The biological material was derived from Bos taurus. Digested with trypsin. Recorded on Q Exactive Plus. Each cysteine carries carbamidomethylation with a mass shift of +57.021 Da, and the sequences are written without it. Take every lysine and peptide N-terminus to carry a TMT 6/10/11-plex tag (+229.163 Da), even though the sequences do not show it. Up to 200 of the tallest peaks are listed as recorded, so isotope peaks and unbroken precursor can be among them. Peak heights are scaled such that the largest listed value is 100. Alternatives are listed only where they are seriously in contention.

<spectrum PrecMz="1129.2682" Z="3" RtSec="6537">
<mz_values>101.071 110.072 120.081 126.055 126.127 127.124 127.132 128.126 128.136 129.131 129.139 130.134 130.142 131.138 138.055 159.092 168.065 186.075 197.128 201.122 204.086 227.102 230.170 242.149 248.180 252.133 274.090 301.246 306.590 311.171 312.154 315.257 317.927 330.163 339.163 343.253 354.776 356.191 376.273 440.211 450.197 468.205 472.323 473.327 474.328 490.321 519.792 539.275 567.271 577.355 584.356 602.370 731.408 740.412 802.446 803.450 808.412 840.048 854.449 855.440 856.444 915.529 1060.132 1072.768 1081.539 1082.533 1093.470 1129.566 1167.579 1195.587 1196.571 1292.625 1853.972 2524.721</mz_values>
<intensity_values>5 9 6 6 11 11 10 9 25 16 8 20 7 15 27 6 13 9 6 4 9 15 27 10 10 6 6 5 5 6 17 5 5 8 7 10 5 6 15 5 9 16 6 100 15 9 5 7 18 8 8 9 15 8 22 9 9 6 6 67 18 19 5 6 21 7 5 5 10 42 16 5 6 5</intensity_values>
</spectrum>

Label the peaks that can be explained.
m/z 376.273: y1
m/z 473.327: y2
m/z 602.370: y3
m/z 731.408: y4
m/z 802.446: y5
m/z 915.529: y6
m/z 343.253: b1
m/z 490.321: b2
m/z 577.355: b3
m/z 740.412: b4
m/z 855.440: b5
m/z 1081.539: b7
m/z 1195.587: b8
m/z 1292.625: b9
m/z 584.356: y3-H2O
m/z 315.257: a1
m/z 1167.579: a8
m/z 227.102: internal PE
m/z 242.149: internal LQ
m/z 252.133: internal PPG
m/z 339.163: internal PPGS
m/z 356.191: internal IQN
m/z 468.205: internal PPGSE
m/z 567.271: internal PPGSEV
m/z 101.071: immonium Q
m/z 120.081: immonium F
m/z 230.170: tag ion
m/z 126.127: tag reporter
m/z 127.124: tag reporter
m/z 127.132: tag reporter
m/z 128.126: tag reporter
m/z 128.136: tag reporter
m/z 129.131: tag reporter
m/z 129.139: tag reporter
m/z 130.134: tag reporter
m/z 130.142: tag reporter
m/z 131.138: tag reporter
m/z 474.328: y2 13C
m/z 803.450: y5 13C
m/z 856.444: b5 13C

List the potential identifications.
- IFSYDPENPPGSEVLQIQNILAEEPK (prob. 0.99)

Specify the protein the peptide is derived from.
Paraoxonase (PON1, Q2KIW1), residues 291 to 316.

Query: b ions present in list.
b1, b2, b3, b4, b5, b7, b8 and b9.

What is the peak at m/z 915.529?
That's y6 at m/z 915.529, in other words the last 6 residues (LAEEPK), charge 1+.